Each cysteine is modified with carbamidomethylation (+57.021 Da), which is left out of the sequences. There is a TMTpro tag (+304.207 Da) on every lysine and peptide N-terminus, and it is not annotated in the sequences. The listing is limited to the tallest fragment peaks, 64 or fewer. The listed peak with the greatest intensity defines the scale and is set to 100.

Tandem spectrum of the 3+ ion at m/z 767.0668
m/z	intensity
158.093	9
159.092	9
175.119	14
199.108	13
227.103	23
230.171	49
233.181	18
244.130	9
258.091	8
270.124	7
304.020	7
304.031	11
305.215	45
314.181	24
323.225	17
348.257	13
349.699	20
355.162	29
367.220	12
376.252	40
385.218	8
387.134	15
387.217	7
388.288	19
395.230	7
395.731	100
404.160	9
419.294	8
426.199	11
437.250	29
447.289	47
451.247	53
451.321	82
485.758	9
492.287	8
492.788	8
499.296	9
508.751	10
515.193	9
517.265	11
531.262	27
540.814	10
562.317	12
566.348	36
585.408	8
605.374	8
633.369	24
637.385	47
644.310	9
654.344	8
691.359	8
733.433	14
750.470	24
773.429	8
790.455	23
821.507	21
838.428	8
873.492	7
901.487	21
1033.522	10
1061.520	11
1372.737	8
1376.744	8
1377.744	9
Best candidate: GHQAALGLMDEQEQAQLR
Posterior probability: 0.90
Modifications: only the fixed ones | Chemical formula: C90[13C]7H160N28[15N]2O32S | Precursor mass error: +3.2 ppm | Explained intensity: 11% | Bond coverage: 5 of 17 | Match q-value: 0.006 | Source protein: Secernin-2 (Scrn2, Q6AYR8) | Protein positions: 361-378 | Organism: Rattus norvegicus | Order taken from the database: G1-H2, L6-L17
Fragment matches: 305.215 -> tag ion; 314.181 -> b3(2+); 349.699 -> b4(2+); 175.119 -> y1; 158.093 -> y1-NH3; 499.296 -> b2; 385.218 -> b5(2+)

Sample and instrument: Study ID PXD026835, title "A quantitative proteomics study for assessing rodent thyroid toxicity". The sample derives from Rattus norvegicus. Conditions of this sample: strain: Wistar (RjHan:WI), male; material: liver; fraction: 1. The peptides come from proteins digested with trypsin. The instrument was Q Exactive HF, and the fragmentation method was HCD.